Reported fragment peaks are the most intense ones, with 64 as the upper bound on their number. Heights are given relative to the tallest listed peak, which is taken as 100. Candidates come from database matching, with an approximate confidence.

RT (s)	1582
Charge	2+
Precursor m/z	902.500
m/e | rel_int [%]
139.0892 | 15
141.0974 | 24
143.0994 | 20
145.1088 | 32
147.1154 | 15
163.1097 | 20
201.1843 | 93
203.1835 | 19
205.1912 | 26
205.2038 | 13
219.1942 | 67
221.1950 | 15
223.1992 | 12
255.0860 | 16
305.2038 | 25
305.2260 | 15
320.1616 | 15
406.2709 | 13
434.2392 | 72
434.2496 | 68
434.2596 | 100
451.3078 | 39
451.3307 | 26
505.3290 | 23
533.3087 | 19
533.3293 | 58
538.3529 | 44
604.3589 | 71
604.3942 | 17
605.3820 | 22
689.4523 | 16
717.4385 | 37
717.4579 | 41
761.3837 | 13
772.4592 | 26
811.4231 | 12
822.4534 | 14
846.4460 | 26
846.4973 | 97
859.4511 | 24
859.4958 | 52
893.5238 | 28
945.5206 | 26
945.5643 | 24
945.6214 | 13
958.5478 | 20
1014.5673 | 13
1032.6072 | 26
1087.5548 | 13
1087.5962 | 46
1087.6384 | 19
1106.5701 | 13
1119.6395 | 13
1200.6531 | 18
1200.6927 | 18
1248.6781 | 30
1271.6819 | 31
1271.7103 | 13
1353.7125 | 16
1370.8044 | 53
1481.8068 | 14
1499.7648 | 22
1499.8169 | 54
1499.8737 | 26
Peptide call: (itraq8)-EVALEVSSFSK(itraq8)
Match confidence: 0.95
PTMs: an iTRAQ 8-plex tag on the N-terminus and an iTRAQ 8-plex tag on K11; Formula: C67[13C]14H134N18[15N]2O25; Theoretical neutral mass: 1803.0239 Da; Intensity explained: 46%; Bonds covered: 10 of 10; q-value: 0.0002; Stretches of unproven order: none
Peak identities: 451.3078 (y_1) | 538.3529 (y_2) | 772.4592 (y_4) | 859.4958 (y_5) | 958.5478 (y_6) | 1087.5962 (y_7) | 1200.6927 (y_8) | 1271.7103 (y_9) | 1370.8044 (y_10) | 434.2596 (b_1) | 533.3293 (b_2) | 604.3589 (b_3) | 717.4385 (b_4) | 846.4973 (b_5) | 945.5643 (b_6) | 1032.6072 (b_7) | 1119.6395 (b_8) | 1353.7125 (b_10) | 1014.5673 (b_7-H2O) | 1248.6781 (b_9-H2O) | 406.2709 (a_1) | 505.3290 (a_2) | 689.4523 (a_4) | 893.5238 (precursor-H2O²⁺)

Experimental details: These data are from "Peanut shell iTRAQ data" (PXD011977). Taxonomy: Arachis hypogaea. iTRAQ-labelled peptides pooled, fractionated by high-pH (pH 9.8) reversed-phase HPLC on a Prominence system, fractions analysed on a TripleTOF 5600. Sample details: run type: fraction series; material: shell; extract: high-pH reversed-phase peptide fraction; itraq channels: mixed treatment conditions. For digestion, trypsin was used. MS used: TripleTOF 5600.